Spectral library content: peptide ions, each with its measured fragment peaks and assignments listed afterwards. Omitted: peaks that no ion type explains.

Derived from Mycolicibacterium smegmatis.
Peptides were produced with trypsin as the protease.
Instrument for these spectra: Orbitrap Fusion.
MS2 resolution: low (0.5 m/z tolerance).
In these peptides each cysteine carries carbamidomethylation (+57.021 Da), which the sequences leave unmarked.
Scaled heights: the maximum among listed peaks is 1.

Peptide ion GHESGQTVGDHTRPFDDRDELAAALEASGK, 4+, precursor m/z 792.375
129.13	0.14 "y1-H2O"
147.09	0.14 "y1"
167.11	0.18 "a2"
178.09	0.20 "b2-NH3"
186.14	0.07 "y2-H2O"
195.12	1.00 "b2"
204.13	0.23 "y2"
273.13	0.06 "y3-H2O"
291.19	0.19 "y3"
306.15	0.07 "b3-H2O"
324.19	0.36 "b3"
362.23	0.13 "y4"
393.29	0.06 "b4-H2O"
411.16	0.08 "b4"
491.34	0.06 "y5"
596.23	0.05 "b6"
604.46	0.06 "y6"
666.04	0.13 "y13++"
723.30	0.30 "y14++"
734.13	0.38 "y20+++"
778.40	0.15 "b8-H2O"
784.00	0.59 "b21+++"
855.35	0.17 "b24+++"
858.14	0.14 "y24+++"
861.35	0.08 "b16++"
919.76	0.33 "y26+++"
948.95	0.87 "y27+++"
991.89	0.95 "y28+++"
1100.28	0.07 "y20++"
1105.68	0.05 "b11"
1312.77	0.05 "y13-H2O"
Posterior probability: 0.99

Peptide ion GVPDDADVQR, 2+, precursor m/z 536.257
129.18	0.66 "a2"
157.04	0.06 "b2"
175.17	0.23 "y1"
402.29	0.45 "y3"
458.25	0.66 "y8++"
517.32	0.27 "y4"
518.43	0.06 "y4 isotope"
588.32	0.32 "y5"
589.38	0.11 "y5 isotope"
703.39	0.66 "y6"
704.33	0.08 "y6 isotope"
818.42	1.00 "y7"
819.35	0.21 "y7 isotope"
915.40	0.44 "y8"
Posterior probability: 0.99

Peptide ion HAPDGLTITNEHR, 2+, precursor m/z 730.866
175.13	0.07 "y1"
181.13	0.56 "a2"
192.08	0.03 "b2-NH3"
209.11	1.00 "b2"
312.19	0.13 "y2"
421.17	0.02 "b4"
441.28	0.02 "y3"
555.30	0.03 "y4"
617.81	0.02 "y11-H2O++"
626.96	0.13 "y11++"
656.28	0.07 "y5"
662.41	0.05 "y12++"
722.04	0.05 "precursor-H2O++"
769.41	0.05 "y6"
770.35	0.02 "y6 isotope"
870.44	0.12 "y7"
871.47	0.04 "y7 isotope"
983.57	0.02 "y8"
984.57	0.01 "y8 isotope"
1040.59	0.21 "y9"
1041.53	0.07 "y9 isotope"
1155.61	0.06 "y10"
1156.67	0.03 "y10 isotope"
1234.60	0.03 "y11-H2O"
1235.65	0.06 "y11-NH3"
1236.50	0.02 "y11-NH3 isotope"
1252.66	0.90 "y11"
1253.65	0.35 "y11 isotope"
1323.71	0.06 "y12"
1324.70	0.02 "y12 isotope"
Posterior probability: 0.99